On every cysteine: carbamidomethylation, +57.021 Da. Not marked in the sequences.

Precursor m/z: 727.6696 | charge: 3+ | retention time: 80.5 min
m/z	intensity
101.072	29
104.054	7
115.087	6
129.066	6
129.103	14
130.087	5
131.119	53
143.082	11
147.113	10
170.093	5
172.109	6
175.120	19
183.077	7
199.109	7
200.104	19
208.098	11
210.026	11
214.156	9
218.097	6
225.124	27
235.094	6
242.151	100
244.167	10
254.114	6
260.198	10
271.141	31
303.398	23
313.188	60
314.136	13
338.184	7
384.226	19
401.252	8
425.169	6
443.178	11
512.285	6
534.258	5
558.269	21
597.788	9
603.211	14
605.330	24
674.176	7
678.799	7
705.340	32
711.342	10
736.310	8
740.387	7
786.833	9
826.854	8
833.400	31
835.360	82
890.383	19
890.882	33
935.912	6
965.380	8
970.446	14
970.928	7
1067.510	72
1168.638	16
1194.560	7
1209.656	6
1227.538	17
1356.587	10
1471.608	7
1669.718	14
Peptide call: LQAAQPTDECPHQFGYYR
Confidence: 99%
Modified residues: only the fixed ones | Molecular formula: C96H137N27O30S | Calculated mass: 2179.9745 Da | Intensity explained: 70% | Bond coverage: 14 of 17 | Protein's organism: Drosophila melanogaster | Stretches of unproven order: L1-Q2, P11-H12, G15-Y16
Fragment annotation: y1 +R (175.120), y2 +Y (338.184), y4 +GY (558.269), y5 +F (705.340), y6 +Q (833.400), y8 +PH (1067.510), y8++ (534.258), y9 +C (1227.538), y10 +E (1356.587), y10++ (678.799), y11 +D (1471.608), y11++ (736.310), y12++ +T (786.833), y13 +P (1669.718), y13++ (835.360), b2 +LQ (242.151), b3 +A (313.188), b4 +A (384.226), b5 +Q (512.285), y13-NH3++ (826.854), y14-H2O++ (890.383), y14-NH3++ (890.882), b2-NH3 (225.124), a2 (214.156), internal AA-CO (115.087), internal AA (143.082), internal QA-CO (172.109), internal PT (199.109), internal QA (200.104), internal QAA (271.141), internal PTD (314.136), internal PTDE (443.178), internal PTDEC (603.211), imm. Q (101.072)

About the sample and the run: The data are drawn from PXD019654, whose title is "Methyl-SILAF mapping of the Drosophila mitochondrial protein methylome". The specimen is from Drosophila melanogaster. Digestion enzyme: trypsin. Frag. method: HCD.